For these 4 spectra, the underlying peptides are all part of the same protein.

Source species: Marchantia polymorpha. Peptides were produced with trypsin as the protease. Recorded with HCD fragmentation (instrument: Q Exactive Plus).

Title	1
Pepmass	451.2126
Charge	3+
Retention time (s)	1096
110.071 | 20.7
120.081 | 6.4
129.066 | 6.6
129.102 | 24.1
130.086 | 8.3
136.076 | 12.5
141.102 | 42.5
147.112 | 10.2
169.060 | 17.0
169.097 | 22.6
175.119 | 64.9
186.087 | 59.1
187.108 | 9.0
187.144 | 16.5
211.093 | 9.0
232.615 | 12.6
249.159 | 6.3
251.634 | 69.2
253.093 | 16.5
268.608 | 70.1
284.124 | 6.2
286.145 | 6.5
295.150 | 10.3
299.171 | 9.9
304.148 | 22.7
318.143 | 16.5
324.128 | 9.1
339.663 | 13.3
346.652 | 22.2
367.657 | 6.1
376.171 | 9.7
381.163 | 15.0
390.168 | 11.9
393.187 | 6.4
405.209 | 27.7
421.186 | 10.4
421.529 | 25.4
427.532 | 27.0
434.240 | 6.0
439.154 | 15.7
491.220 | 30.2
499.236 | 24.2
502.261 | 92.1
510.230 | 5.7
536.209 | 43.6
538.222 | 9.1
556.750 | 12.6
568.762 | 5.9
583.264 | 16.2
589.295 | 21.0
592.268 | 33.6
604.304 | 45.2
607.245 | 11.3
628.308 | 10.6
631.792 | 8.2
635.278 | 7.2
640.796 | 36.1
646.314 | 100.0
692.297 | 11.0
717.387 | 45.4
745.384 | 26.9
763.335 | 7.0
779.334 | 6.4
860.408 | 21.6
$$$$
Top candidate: APADHDVGSPTER
P(correct): 99%
Assigned peaks: 110.07 imm. H | 141.10 a2 | 169.10 b2 | 175.12 y1 | 251.63 y4 2+ | 253.09 int DH | 284.12 int PAD | 295.15 y5 2+ | 324.13 int ADH | 405.21 y3 | 427.53 y12 3+ | 439.15 int ADHD | 499.24 y9 2+ | 502.26 y4 | 536.21 int PADHD | 556.75 y10 2+ | 583.26 y11-H2O 2+ | 589.30 y5 | 592.27 y11 2+ | 607.25 b6 | 628.31 y6-H2O | 631.79 y12-H2O 2+ | 635.28 int PADHDV | 640.80 y12 2+ | 646.31 y6 | 745.38 y7 | 763.34 b8 | 860.41 y8
Probable co-eluting peptide: GQIISNDR, charge 2, m/z 451.74; its peaks: 186.09 b2 | 299.17 b3 | 491.22 y4 | 604.30 y5 | 717.39 y6

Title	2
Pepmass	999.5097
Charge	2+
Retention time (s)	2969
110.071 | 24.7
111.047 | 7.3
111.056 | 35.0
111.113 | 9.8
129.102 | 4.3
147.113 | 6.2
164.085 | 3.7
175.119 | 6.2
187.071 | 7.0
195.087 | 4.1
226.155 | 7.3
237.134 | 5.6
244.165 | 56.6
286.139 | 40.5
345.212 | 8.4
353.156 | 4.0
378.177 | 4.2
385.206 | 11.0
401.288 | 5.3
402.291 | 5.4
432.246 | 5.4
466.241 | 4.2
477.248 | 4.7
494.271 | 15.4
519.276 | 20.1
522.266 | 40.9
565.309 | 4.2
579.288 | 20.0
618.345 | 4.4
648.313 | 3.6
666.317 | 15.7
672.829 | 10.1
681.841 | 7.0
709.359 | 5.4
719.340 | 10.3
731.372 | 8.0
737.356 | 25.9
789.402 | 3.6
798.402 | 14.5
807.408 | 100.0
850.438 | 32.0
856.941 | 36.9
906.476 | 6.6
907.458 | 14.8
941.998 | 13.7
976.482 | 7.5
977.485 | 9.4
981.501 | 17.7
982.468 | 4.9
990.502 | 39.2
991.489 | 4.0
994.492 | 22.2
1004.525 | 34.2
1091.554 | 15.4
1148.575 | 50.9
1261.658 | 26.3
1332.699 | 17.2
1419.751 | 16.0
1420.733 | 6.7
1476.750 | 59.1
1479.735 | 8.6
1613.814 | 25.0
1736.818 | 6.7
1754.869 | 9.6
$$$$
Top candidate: DAVVHGSALGSPSTTVSSTPK
P(correct): 99%
Assigned peaks: 110.07 imm. H | 129.10 y1-H2O | 147.11 y1 | 187.07 b2 | 195.09 int HG | 226.16 y2-H2O | 237.13 int VH | 244.17 y2 | 286.14 b3 | 345.21 y3 | 353.16 int HGSA | 385.21 b4 | 432.25 y4 | 494.27 a5 | 519.28 y5 | 522.27 b5 | 579.29 b6 | 618.35 y6 | 648.31 b7-H2O | 666.32 b7 | 681.84 b15-H2O 2+ | 709.36 a8 | 719.34 b8-H2O | 731.37 b16-H2O 2+ | 737.36 b8 | 798.40 y17-H2O 2+ | 807.41 y17 2+ | 850.44 b9 | 856.94 y18 2+ | 906.48 y19 2+ | 907.46 b10 | 942.00 y20 2+ | 976.48 b11-H2O | 990.50 precursor-H2O 2+ | 994.49 b11 | 1004.53 y10 | 1091.55 b12 | 1148.58 y12 | 1261.66 y13 | 1332.70 y14 | 1476.75 y16 | 1479.74 b16 | 1613.81 y17 | 1754.87 b19

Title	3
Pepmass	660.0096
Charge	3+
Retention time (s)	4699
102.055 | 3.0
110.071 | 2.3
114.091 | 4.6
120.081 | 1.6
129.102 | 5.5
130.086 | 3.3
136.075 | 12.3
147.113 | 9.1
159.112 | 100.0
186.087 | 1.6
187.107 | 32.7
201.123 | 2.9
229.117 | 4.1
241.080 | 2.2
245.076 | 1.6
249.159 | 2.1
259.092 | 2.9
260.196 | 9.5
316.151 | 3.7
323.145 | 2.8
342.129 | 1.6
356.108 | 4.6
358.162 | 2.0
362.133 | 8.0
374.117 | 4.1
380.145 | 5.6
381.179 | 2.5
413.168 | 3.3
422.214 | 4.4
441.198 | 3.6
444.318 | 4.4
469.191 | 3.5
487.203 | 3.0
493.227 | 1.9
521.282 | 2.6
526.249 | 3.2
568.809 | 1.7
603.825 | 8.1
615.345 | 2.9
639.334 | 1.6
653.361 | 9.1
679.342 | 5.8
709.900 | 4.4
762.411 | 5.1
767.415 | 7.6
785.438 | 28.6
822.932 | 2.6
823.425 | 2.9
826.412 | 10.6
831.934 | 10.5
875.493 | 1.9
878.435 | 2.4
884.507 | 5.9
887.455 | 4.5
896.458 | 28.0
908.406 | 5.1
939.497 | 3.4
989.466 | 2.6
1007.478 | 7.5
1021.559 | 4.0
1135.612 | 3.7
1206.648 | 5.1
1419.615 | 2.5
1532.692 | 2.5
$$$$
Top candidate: SVEEDLVANHVPEDAIIK
P(correct): 99%
Assigned peaks: 102.06 imm. E | 110.07 imm. H | 129.10 y1-H2O | 130.09 y1-NH3 | 147.11 y1 | 159.11 a2 | 186.09 int AN | 187.11 b2 | 201.12 int VE-CO | 229.12 int VE | 241.08 int EE-H2O | 245.08 int ED | 259.09 int EE | 260.20 y2 | 316.15 b3 | 323.15 int ANH | 342.13 int PED | 356.11 int EED-H2O | 358.16 int VEE | 374.12 int EED | 413.17 int PEDA | 422.21 int VANH | 441.20 int VPED | 444.32 y4 | 487.20 int EEDL | 526.25 int PEDAI | 603.83 y11 2+ | 639.33 int PEDAII | 653.36 y12 2+ | 709.90 y13 2+ | 767.42 y14 2+ | 785.44 y7 | 822.93 y15-H2O 2+ | 823.43 y15-NH3 2+ | 831.93 y15 2+ | 884.51 y8 | 887.46 y16-H2O 2+ | 896.46 y16 2+ | 1021.56 y9 | 1135.61 y10 | 1206.65 y11
Probable co-eluting peptide: DTYLFGQLSM[+15.9949]K, charge 2, m/z 659.82; its peaks: 380.15 b3 | 381.18 y3 | 493.23 b4 | 679.34 y6 | 826.41 y7 | 939.50 y8

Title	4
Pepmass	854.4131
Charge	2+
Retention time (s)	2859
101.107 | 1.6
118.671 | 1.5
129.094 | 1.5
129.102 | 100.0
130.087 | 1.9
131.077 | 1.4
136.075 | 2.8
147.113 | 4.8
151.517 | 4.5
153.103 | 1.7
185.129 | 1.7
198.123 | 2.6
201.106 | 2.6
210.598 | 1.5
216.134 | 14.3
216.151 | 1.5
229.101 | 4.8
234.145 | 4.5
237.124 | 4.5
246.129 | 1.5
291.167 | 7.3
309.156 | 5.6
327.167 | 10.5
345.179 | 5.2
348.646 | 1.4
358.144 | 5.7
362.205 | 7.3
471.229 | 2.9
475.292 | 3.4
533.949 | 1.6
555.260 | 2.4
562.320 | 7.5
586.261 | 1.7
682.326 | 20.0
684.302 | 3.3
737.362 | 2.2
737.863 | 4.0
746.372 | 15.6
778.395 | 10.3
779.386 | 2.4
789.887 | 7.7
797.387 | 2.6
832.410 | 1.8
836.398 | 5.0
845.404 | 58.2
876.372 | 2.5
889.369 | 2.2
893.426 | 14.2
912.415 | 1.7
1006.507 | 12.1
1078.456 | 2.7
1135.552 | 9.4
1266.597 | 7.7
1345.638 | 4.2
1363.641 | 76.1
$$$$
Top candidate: ESKPMEIDSESLAGSK
P(correct): 99%
Assigned peaks: 101.11 imm. K | 129.10 y1-H2O | 130.09 y1-NH3 | 147.11 y1 | 185.13 int LA | 201.11 int PM-CO | 216.13 y2-H2O | 229.10 int PM | 234.15 y2 | 291.17 y3 | 327.17 b3-H2O | 345.18 b3 | 358.14 int PME | 362.21 y4 | 471.23 int PMEI | 475.29 y5 | 555.26 b5-H2O | 562.32 y6 | 682.33 y13 2+ | 684.30 b6-H2O | 737.36 y14-H2O 2+ | 737.86 y14-NH3 2+ | 746.37 y14 2+ | 778.40 y8 | 789.89 y15 2+ | 797.39 b7-H2O | 845.40 precursor-H2O 2+ | 893.43 y9 | 912.42 b8-H2O | 1006.51 y10 | 1135.55 y11 | 1266.60 y12 | 1345.64 y13-H2O | 1363.64 y13

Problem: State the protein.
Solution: SAP domain-containing protein (AXG93_4363s1020, A0A176W2N2).

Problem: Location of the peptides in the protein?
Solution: SVEEDLVANHVPEDAIIK (145-162), APADHDVGSPTER (372-384), ESKPMEIDSESLAGSK (422-437), DAVVHGSALGSPSTTVSSTPK (490-510).

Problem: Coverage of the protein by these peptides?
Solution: Of the 748 residues in the protein, the peptides cover 68, or 9%.